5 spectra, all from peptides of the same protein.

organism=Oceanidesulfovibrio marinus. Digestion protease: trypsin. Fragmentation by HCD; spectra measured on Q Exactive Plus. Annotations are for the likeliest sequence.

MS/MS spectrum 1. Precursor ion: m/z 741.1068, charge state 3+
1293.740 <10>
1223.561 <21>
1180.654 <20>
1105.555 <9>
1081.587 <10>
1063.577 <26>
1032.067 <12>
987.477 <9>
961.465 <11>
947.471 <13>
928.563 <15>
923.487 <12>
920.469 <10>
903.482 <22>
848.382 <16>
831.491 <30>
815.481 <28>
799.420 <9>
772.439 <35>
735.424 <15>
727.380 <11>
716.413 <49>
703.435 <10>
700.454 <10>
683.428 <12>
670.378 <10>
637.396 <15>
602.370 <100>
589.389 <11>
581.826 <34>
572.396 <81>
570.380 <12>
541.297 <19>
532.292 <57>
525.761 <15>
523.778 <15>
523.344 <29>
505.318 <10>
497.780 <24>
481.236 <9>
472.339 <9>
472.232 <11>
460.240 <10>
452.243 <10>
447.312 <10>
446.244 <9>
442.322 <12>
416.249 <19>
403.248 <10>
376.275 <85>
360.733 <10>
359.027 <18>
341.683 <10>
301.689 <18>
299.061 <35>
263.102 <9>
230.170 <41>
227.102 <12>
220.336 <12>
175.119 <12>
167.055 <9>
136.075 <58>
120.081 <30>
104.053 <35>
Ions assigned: 376.275 [y1 +K[+229.1629]]; 505.318 [y2 +E]; 602.370 [y3 +P]; 301.689 [y3++]; 716.413 [y4 +N]; 815.481 [y5 +V]; 928.563 [y6 +I]; 442.322 [b2 +[+229.1629]-VL]; 589.389 [b3 +F]; 703.435 [b4 +N]; 831.491 [b5 +Q]; 1081.587 [b7 +YS]; 1180.654 [b8 +V]; 1293.740 [b9 +I]; 1063.577 [b7-H2O]; 735.424 [precursor-NH3+++]; 120.081 [immonium F]; 136.075 [immonium Y]; 230.170 [cleaved tag]
Likeliest peptide: [+229.1629]-VLFNQYSVIIVNPEK[+229.1629] (very high)
Likely also present: [+229.1629]-IAGVSDMM[+15.9949]ALGMEM[+15.9949]FK[+229.1629]/3 at m/z 741.04, with 523.344 [y2]; 570.380 [b4]; 670.378 [y3]; 772.439 [b6]; 799.420 [y4]; 903.482 [b7]; 987.477 [y6]

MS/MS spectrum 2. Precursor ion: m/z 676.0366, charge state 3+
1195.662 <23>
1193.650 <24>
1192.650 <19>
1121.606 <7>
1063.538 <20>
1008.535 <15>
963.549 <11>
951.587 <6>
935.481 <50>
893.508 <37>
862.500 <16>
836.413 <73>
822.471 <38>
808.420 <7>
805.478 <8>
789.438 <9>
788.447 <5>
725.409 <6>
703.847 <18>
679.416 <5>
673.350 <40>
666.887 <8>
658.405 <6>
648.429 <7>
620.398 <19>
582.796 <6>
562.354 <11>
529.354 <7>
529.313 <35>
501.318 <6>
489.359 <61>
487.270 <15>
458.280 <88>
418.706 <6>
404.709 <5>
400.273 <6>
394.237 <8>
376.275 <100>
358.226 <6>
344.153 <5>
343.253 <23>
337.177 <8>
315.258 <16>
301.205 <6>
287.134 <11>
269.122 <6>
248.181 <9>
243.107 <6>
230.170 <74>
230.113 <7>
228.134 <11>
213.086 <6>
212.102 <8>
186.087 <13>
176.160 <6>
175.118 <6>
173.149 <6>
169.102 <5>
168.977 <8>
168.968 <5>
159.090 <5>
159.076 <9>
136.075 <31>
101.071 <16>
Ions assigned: 376.275 [y1 +K[+229.1629]]; 489.359 [y2 +L]; 620.398 [y3 +M]; 805.478 [y5 +QG]; 862.500 [y6 +G]; 963.549 [y7 +T]; 358.226 [b1 +[+229.1629]-Q]; 487.270 [b2 +E]; 673.350 [b3 +W]; 836.413 [b4 +Y]; 935.481 [b5 +V]; 1063.538 [b6 +Q]; 788.447 [y5-NH3]; 808.420 [a4]; 159.076 [TG internal]; 186.087 [GQ internal]; 212.102 [QT-H2O internal]; 228.134 [VQ internal]; 230.113 [QT internal]; 243.107 [GQG internal]; 269.122 [QTG-H2O internal]; 287.134 [QTG internal]; 344.153 [TGQG internal]; 101.071 [immonium Q]; 136.075 [immonium Y]; 159.090 [immonium W]; 230.170 [cleaved tag]
Likeliest peptide: [+229.1629]-QEWYVQTGQGMLK[+229.1629] (very high)
Likely also present: [+229.1629]-LDAPYWK[+229.1629]/2 at m/z 675.89, with 458.280 [b2]; 529.313 [b3]; 562.354 [y2]; 789.438 [b5]; 822.471 [y4]; 893.508 [y5]; 1008.535 [y6]

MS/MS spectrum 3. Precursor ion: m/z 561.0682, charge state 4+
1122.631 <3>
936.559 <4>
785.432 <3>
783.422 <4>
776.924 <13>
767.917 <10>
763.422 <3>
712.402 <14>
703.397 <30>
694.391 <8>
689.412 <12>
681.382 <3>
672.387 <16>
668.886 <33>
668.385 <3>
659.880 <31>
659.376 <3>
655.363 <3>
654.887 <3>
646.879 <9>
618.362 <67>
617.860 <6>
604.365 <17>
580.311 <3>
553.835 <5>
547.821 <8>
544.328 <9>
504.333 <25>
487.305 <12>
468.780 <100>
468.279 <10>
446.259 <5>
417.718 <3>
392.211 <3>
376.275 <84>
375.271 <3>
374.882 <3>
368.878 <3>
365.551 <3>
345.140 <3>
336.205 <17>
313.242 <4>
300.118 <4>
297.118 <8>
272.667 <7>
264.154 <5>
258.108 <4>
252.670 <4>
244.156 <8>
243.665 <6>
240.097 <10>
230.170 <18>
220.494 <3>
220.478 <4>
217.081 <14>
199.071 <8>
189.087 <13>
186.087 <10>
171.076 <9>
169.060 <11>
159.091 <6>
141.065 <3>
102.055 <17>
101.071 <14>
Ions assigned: 376.275 [y1 +K[+229.1629]]; 504.333 [y2 +Q]; 252.670 [y2++]; 689.412 [y4 +QG]; 936.559 [b4]; 468.780 [b4++]; 1122.631 [b5 +W]; 618.362 [b6++ +I]; 668.886 [b7++ +T]; 712.402 [b8++ +S]; 776.924 [b9++ +E]; 487.305 [y2-NH3]; 244.156 [y2-NH3++]; 544.328 [y3-NH3]; 272.667 [y3-NH3++]; 672.387 [y4-NH3]; 659.880 [b7-H2O++]; 703.397 [b8-H2O++]; 767.917 [b9-H2O++]; 171.076 [TS-H2O internal]; 186.087 [QG internal]; 189.087 [TS internal]; 199.071 [SE-H2O internal]; 217.081 [SE internal]; 240.097 [EQ-H2O internal]; 258.108 [EQ internal]; 345.140 [SEQ internal]; 101.071 [immonium Q]; 102.055 [immonium E]; 159.091 [immonium W]; 230.170 [cleaved tag]
Likeliest peptide: [+229.1629]-K[+229.1629]FSDWITSEQGQK[+229.1629] (very high)

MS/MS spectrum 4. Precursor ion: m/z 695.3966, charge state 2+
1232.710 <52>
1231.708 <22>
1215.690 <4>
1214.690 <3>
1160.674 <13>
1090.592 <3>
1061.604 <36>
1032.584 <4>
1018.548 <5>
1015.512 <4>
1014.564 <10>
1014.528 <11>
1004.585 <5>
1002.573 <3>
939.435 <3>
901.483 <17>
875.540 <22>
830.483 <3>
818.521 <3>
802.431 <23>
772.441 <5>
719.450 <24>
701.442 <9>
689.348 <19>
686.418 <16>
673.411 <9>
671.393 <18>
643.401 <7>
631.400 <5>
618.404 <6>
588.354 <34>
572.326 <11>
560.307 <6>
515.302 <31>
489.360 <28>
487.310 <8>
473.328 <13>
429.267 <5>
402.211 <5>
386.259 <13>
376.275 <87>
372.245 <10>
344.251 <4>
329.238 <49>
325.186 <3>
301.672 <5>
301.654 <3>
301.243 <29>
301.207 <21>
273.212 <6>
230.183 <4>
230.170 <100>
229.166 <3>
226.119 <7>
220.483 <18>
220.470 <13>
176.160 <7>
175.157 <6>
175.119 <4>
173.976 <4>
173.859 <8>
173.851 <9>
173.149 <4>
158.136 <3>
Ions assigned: 376.275 [y1 +K[+229.1629]]; 588.354 [y3 +PD]; 701.442 [y4 +L]; 830.483 [y5 +E]; 1018.548 [y7 +GM]; 301.207 [b1 +[+229.1629]-A]; 372.245 [b2 +A]; 429.267 [b3 +G]; 560.307 [b4 +M]; 689.348 [b5 +E]; 802.431 [b6 +L]; 1014.528 [b8 +PD]; 273.212 [a1]; 344.251 [a2]; 230.170 [cleaved tag]
Likeliest peptide: [+229.1629]-AAGMELPDK[+229.1629] (very high)
Likely also present: [+229.1629]-VGEGVTELK[+229.1629]/2 at m/z 695.42, with 386.259 [b2]; 489.360 [y2]; 515.302 [b3]; 572.326 [b4]; 618.404 [y3]; 671.393 [b5]; 719.450 [y4]; 772.441 [b6]; 818.521 [y5]; 875.540 [y6]; 901.483 [b7]; 1004.585 [y7]; 1014.564 [b8]; 1061.604 [y8]

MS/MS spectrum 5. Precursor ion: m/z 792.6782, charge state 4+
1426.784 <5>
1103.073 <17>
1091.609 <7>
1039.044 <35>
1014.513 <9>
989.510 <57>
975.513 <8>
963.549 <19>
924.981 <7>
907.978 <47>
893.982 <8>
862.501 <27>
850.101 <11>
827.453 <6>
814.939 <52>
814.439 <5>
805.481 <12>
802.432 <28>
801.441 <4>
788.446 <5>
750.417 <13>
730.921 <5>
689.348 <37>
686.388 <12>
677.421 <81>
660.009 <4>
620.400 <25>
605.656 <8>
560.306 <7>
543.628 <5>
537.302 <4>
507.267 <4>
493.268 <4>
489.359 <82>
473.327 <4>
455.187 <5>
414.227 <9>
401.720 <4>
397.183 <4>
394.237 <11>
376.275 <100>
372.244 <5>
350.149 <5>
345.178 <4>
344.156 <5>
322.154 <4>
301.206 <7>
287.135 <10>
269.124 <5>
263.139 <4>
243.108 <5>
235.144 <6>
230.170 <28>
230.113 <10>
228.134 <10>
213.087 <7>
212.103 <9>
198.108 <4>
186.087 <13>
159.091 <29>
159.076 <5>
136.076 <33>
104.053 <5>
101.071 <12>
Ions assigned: 376.275 [y1 +K[+229.1629]]; 489.359 [y2 +L]; 620.400 [y3 +M]; 677.421 [y4 +G]; 805.481 [y5 +Q]; 862.501 [y6 +G]; 963.549 [y7 +T]; 1091.609 [y8 +Q]; 301.206 [b1 +[+229.1629]-A]; 372.244 [b2 +A]; 560.306 [b4 +GM]; 689.348 [b5 +E]; 802.432 [b6 +L]; 1014.513 [b8 +PD]; 686.388 [b9++ +K[+229.1629]]; 750.417 [b10++ +Q]; 814.939 [b11++ +E]; 907.978 [b12++ +W]; 989.510 [b13++ +Y]; 1039.044 [b14++ +V]; 1103.073 [b15++ +Q]; 788.446 [y5-NH3]; 537.302 [y8-H2O++]; 159.076 [TG internal]; 186.087 [GQ internal]; 212.103 [QT-H2O internal]; 213.087 [PD internal]; 228.134 [VQ internal]; 230.113 [QT internal]; 235.144 [YV-CO internal]; 243.108 [GQG internal]; 263.139 [YV internal]; 269.124 [QTG-H2O internal]; 287.135 [QTG internal]; 322.154 [WY-CO internal]; 344.156 [TGQG internal]; 350.149 [WY internal]; 801.441 [K[+229.1629]QEW internal]; 101.071 [immonium Q]; 104.053 [immonium M]; 136.076 [immonium Y]; 159.091 [immonium W]; 230.170 [cleaved tag]
Likeliest peptide: [+229.1629]-AAGMELPDK[+229.1629]QEWYVQTGQGMLK[+229.1629] (very high)

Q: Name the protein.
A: Tungsten ABC transporter substrate-binding protein (DQK91_04890, A0A6P1ZKL6).

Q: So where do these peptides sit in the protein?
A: AAGMELPDK (157-165), AAGMELPDKQEWYVQTGQGMLK (157-178), QEWYVQTGQGMLK (166-178), VLFNQYSVIIVNPEK (219-233), KFSDWITSEQGQK (244-256).

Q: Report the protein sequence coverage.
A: 18% of the protein: 50 of 274 residues.